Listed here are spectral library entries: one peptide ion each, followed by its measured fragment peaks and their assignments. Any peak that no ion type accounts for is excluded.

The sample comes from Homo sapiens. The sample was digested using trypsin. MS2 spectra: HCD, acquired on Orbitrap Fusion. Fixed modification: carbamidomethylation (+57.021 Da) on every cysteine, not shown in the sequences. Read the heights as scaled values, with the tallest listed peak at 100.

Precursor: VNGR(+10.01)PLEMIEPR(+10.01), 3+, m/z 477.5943
185.126 17 y1
197.092 6 b2-NH3
282.180 100 y2
338.181 9 internal NGR(+10.01)
340.188 5 internal PLE
411.222 9 y3
524.305 25 y4
609.331 37 y10^2
655.347 27 y5
657.349 8 y11-H2O^2
657.842 16 y11-NH3^2
666.355 99 y11^2
759.406 11 b7-NH3
776.430 16 b7
784.392 10 y6
907.476 5 b8
908.487 6 b8 13C
994.529 23 y8
Reliability: 0.99

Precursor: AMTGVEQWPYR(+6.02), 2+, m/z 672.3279
136.075 43 imm Y
159.092 35 imm W
175.089 47 a2
441.253 65 y3
627.339 35 y4
755.391 42 y5
884.436 100 y6
983.510 26 y7
1040.521 70 y8
1141.578 84 y9
Reliability: 0.99